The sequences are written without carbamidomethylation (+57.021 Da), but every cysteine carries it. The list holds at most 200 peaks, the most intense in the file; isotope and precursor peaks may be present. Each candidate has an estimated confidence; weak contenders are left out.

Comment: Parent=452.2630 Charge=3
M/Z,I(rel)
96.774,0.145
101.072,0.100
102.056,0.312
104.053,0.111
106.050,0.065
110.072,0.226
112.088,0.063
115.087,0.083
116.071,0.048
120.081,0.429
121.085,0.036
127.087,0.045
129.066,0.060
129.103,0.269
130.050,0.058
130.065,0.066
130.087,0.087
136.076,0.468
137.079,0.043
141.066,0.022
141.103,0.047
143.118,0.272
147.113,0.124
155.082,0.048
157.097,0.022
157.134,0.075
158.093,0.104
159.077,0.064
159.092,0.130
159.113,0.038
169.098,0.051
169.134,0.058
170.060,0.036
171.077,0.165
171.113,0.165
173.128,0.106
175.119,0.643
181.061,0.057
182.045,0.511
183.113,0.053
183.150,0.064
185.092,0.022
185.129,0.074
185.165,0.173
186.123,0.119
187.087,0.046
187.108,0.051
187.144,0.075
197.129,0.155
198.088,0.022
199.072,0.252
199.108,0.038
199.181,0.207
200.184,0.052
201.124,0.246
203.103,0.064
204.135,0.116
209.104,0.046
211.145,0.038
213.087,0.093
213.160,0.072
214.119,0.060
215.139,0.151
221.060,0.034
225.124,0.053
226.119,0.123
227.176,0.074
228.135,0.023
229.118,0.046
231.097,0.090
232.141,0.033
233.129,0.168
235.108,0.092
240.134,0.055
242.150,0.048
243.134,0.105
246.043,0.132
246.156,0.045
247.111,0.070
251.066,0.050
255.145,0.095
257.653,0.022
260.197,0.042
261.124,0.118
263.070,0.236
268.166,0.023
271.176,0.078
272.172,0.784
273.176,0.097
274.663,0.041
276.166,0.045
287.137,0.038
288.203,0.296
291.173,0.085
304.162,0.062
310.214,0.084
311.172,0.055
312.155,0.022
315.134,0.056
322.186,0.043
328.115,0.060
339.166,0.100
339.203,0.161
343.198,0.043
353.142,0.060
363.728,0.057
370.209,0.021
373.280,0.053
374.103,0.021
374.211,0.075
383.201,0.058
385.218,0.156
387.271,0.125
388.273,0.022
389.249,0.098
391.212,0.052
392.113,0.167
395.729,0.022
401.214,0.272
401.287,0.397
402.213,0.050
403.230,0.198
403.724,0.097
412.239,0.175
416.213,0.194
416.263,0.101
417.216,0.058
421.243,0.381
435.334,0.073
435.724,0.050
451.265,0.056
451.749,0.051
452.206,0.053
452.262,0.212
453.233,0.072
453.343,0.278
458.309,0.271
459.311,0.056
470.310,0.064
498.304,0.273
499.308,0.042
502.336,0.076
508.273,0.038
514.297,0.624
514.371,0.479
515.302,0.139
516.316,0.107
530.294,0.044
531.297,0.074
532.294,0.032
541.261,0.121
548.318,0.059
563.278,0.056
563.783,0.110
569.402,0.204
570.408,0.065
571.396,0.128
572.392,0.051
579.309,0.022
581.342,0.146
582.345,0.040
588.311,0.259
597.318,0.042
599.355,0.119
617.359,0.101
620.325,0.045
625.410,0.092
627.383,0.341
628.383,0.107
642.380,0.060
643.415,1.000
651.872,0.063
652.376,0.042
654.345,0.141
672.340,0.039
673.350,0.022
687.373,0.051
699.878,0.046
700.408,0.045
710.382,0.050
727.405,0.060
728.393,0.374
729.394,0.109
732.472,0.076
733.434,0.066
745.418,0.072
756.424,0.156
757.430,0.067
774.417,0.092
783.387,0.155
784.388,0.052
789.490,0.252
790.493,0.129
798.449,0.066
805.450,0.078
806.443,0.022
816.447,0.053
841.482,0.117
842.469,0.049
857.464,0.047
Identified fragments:
y1 +R: 175.119
y2 +P: 272.172
y3 +E: 401.214
y4 +L: 514.297
y4^2: 257.653
y5 +L: 627.383
y6 +E: 756.424
y7 +T: 857.464
b2 +KG: 186.123
b5 +AAG: 385.218
b6 +I: 498.304
b7 +T: 599.355
b8 +E: 728.393
b9 +L: 841.482
b9^2: 421.243
y1-NH3: 158.093
y2-NH3: 255.145
y3-H2O: 383.201
y6-NH3^2: 370.209
b2-NH3: 169.098
b3-NH3: 240.134
b3-H2O^2: 120.081
b4-NH3: 311.172
b7-H2O: 581.342
b7-H2O^2: 291.173
b8-H2O: 710.382
b9-H2O^2: 412.239
a6: 470.310
precursor^3: 452.262
internal AGI: 242.150
internal AGIT: 343.198
imm. E: 102.056
imm. R-NH3: 112.088
y2 isotope: 273.176
y3 isotope: 402.213
b6 isotope: 499.308
y4 isotope: 515.302
b7-H2O isotope: 582.345
y5 isotope: 628.383
b8 isotope: 729.394
y6 isotope: 757.430
Candidates:
1. KGAAGITELLEPR [confident, 99%]
Mods: none
Chemical formula: C59H103N17O19
Calculated monoisotopic mass: 1353.7616 Da
Share of listed intensity explained: 30%
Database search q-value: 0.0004
Order not shown by the fragments: K1-G2, A3-G5

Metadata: Proteins were proteolysed with trypsin. Instrument = Q Exactive; fragmentation = HCD.